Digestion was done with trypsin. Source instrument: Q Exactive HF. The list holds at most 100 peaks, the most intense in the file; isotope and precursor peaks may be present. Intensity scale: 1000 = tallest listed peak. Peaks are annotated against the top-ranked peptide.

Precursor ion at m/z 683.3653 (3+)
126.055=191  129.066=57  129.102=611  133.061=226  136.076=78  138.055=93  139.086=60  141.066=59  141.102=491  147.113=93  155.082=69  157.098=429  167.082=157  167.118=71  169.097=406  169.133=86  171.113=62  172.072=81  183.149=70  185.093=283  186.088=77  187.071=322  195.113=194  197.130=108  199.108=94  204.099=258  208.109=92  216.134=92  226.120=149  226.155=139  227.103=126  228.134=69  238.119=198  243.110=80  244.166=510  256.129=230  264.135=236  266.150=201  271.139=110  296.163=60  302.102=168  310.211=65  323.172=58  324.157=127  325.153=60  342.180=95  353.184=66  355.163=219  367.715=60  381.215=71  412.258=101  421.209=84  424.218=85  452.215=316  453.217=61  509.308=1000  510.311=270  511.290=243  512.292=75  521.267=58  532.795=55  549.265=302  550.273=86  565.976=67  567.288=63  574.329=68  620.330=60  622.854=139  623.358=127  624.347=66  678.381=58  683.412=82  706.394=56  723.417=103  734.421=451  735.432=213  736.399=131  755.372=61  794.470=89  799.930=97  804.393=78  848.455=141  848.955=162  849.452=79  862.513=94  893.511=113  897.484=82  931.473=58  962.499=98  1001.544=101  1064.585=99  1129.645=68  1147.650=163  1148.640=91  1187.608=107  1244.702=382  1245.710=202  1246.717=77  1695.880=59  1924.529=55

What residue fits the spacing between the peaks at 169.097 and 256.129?
Between the peaks lies a gap of 87.032, matching serine (S), for which the residue mass is 87.032.

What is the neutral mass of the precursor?
The expression (m/z − 1.00728) × 3 evaluates to 2047.074 Da.

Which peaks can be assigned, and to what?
{"129.102": "y(1)-H2O", "141.102": "a(2)", "147.113": "y(1)", "169.097": "b(2)", "226.155": "y(2)-H2O", "228.134": "a(3)", "238.119": "b(3)-H2O", "244.166": "y(2)", "256.129": "b(3)", "266.150": "int. PPA", "296.163": "int. PPT", "323.172": "int. QPP", "324.157": "int. PPE", "353.184": "b(4)", "355.163": "int. PEQ", "367.715": "y(7)++", "412.258": "y(4)", "421.209": "int. PPPE", "424.218": "int. QPPT", "452.215": "int. PPEQ", "453.217": "int. PPEQ isotope", "509.308": "y(5)", "510.311": "y(5) isotope", "511.290": "int. PPTSK", "512.292": "int. PPTSK isotope", "549.265": "int. PPPEQ", "550.273": "int. PPPEQ isotope", "574.329": "y(11)++", "622.854": "y(12)++", "623.358": "y(12)++ isotope", "734.421": "y(7)", "799.930": "y(15)++", "804.393": "b(8)", "848.455": "y(16)++", "848.955": "y(16)++ isotope", "849.452": "y(16)++ 2nd isotope", "862.513": "y(8)", "1129.645": "y(11)-H2O", "1147.650": "y(11)", "1244.702": "y(12)", "1245.710": "y(12) isotope", "1246.717": "y(12) 2nd isotope"}

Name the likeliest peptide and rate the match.
APSPPPEQPPTSKPQPPAPK
Certainty: 99%

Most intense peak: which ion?
The peak at m/z 509.308 is the ion y(5), which here means the last 5 residues (PPAPK), charge 1+.

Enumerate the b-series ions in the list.
b2, b3, b4 and b8.

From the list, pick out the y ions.
y1, y2, y4, y5, y7, y8, y11, y12, y15 and y16.

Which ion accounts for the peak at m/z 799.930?
The peak at m/z 799.930 belongs to y(15)++, i.e. the last 15 residues (PEQPPTSKPQPPAPK), charge 2+.